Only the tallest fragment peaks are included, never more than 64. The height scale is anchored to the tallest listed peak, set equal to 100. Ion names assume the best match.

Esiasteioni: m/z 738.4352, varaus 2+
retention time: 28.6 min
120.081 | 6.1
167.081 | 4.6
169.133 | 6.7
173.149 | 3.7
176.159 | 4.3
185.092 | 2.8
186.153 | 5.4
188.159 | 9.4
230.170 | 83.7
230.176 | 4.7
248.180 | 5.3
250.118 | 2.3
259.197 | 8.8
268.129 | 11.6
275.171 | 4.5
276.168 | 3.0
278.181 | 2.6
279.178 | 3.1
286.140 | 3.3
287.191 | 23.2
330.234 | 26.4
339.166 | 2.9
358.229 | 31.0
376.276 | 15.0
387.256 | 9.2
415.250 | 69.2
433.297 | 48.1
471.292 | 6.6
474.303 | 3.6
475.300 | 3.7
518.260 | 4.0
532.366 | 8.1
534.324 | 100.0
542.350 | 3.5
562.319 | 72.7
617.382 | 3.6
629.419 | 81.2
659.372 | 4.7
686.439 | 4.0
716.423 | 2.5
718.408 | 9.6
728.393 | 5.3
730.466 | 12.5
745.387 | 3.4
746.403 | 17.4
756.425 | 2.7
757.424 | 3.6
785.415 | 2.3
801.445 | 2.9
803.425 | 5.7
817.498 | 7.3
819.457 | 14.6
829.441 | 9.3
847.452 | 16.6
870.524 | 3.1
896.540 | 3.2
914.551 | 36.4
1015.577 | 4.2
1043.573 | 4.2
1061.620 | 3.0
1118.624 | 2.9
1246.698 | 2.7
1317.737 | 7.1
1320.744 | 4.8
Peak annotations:
imm(F) 120.081
int. PS-H2O 167.081
int. PS 185.092
cleaved tag 230.170
a1 259.197
int. PST-H2O 268.129
int. PST 286.140
b1 287.191
a2 330.234
b2 358.229
y1 376.276
a3 387.256
b3 415.250
y2 433.297
y3 532.366
a4 534.324
b4 562.319
y4 629.419
b5 659.372
a6 718.408
b6-H2O 728.393
y5 730.466
b6 746.403
y6 817.498
a7 819.457
b7-H2O 829.441
b7 847.452
y7-H2O 896.540
y7 914.551
a9 1015.577
b9 1043.573
y8 1061.620
Candidate sequences:
1. [TMT6plex]-GAGFPSTPVGK[TMT6plex], 0.99
PTMs: a TMT 6/10/11-plex tag on the N-terminus and a TMT 6/10/11-plex tag on K11
Matched intensity: 85%
Bond coverage: 10 of 10
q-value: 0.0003
Protein: LSM family member 14B (Lsm14b, A0A0G2JZY0)
Residues: 275-285
Protein's organism: Rattus norvegicus
Neutral mass: 1474.856 Da

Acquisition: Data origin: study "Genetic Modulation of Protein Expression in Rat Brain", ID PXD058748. The sample material stems from Rattus norvegicus. The sample: material: whole brain. Enzyme: trypsin. Measured on Orbitrap Fusion (HCD).